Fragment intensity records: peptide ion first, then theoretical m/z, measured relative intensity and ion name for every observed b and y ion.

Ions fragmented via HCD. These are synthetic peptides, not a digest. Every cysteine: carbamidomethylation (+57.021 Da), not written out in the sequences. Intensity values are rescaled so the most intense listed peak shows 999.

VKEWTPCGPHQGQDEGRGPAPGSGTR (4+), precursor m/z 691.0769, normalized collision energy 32
175.119 20 y1
228.171 160 b2
357.213 120 b3
506.768 110 y11^2
543.293 10 b4
569.603 20 y17^3
571.289 190 y12^2
574.294 40 y6
601.954 20 y18^3
620.961 50 y19^3
628.803 20 y13^2
644.340 30 b5
674.305 90 y20^3
692.832 10 y14^2
706.656 999 y21^3
721.343 170 y15^2
740.338 320 y22^3
742.384 20 y8
785.372 100 y16^2
799.406 30 y9
802.365 110 y23^3
845.379 220 y24^3
853.901 40 y17^2
888.077 20 y25^3
902.428 80 y18^2
930.938 110 y19^2
1010.954 50 y20^2
1059.480 270 y21^2
1110.004 30 y22^2
1141.571 10 y12

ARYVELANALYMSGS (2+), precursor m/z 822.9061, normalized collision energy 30
106.050 30 y1
163.071 70 y2
228.146 20 b2
250.103 220 y3
381.144 210 y4
391.209 20 b3
402.224 50 b7^2
459.246 330 b8^2
490.277 70 b4
494.764 819 b9^2
544.207 100 y5
551.306 160 b10^2
619.320 150 b5
632.838 60 b11^2
657.291 10 y6
732.404 130 b6
803.441 180 b7
917.484 200 b8
988.521 629 b9
1101.605 999 b10
1264.668 579 b11
1395.709 190 b12
1482.741 20 b13

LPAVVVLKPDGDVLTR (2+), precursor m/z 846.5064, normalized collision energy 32
175.119 40 y1
211.144 70 b2
282.181 160 b3
381.250 250 b4
389.251 20 y3
480.318 300 b5
488.319 180 y4
500.775 20 y9^2
579.386 370 b6
606.851 40 y11^2
656.385 80 y12^2
660.367 240 y6
692.471 110 b7
705.919 60 y13^2
741.438 20 y14^2
775.394 30 y7
789.964 200 y15^2
820.565 50 b8
872.447 999 y8
1000.542 420 y9
1032.645 10 b10
1113.626 440 y10
1204.694 20 b12
1212.695 410 y11
1311.763 240 y12
1410.832 30 y13
1481.869 70 y14

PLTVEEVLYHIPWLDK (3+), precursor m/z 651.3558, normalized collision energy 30
147.113 160 y1
211.144 519 b2
262.140 260 y2
312.192 190 b3
329.682 10 y5^2
375.224 140 y3
411.260 30 b4
454.753 120 y7^2
536.285 80 y8^2
561.303 60 y4
591.314 170 b10^2
592.827 60 y9^2
642.361 90 y10^2
647.856 50 b11^2
658.356 999 y5
669.345 120 b6
706.882 80 y11^2
768.414 120 b7
771.440 350 y6
789.422 10 b13^2
820.938 140 y13^2
871.462 589 y14^2
881.498 70 b8
903.477 20 b15^2
908.499 220 y7
928.004 150 y15^2
1044.561 40 b9
1071.562 170 y8
1181.620 20 b10
1184.646 110 y9
1283.715 30 y10
1294.704 20 b11
1412.757 30 y11
1541.800 20 y12

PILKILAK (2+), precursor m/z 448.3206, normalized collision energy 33
147.113 949 y1
211.144 500 b2
218.150 430 y2
324.228 80 b3
331.234 320 y3
343.252 40 y6^2
444.318 380 y4
452.323 320 b4
565.407 230 b5
572.413 709 y5
678.491 60 b6
685.497 999 y6
749.528 80 b7
798.581 50 y7